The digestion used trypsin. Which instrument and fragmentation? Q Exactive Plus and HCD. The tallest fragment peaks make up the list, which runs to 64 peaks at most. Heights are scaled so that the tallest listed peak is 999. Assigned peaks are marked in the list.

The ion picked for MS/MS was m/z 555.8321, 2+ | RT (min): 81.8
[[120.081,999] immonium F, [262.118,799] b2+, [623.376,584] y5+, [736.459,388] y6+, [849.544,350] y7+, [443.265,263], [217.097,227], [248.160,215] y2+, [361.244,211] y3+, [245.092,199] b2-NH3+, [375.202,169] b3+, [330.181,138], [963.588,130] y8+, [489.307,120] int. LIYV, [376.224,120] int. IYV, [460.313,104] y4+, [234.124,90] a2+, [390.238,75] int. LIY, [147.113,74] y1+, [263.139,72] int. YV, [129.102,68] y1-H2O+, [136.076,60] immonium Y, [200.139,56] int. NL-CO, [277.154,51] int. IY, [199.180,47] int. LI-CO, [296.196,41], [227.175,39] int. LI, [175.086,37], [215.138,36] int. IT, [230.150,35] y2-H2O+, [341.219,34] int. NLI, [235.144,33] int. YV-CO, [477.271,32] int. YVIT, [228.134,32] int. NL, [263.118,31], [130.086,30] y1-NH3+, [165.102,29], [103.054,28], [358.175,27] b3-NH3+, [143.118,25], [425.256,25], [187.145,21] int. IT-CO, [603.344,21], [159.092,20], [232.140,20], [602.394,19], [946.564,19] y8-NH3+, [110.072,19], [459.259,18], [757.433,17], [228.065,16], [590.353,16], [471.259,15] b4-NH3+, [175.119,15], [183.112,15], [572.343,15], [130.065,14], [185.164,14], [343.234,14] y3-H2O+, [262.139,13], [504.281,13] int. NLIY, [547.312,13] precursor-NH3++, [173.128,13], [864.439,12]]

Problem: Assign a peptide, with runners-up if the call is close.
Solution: FNLIYVITK
Confidence: 0.99

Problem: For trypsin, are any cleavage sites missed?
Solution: Missed cleavages: none.

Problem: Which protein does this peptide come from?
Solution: Clathrin heavy chain 1 (CHC1, Q0WNJ6), residues 283 to 291 (other genes whose proteins hold it: 3).

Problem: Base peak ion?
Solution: m/z 120.081, ion immonium F, the immonium ion of phenylalanine.

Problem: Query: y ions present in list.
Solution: y1, y2, y3, y4, y5, y6, y7 and y8.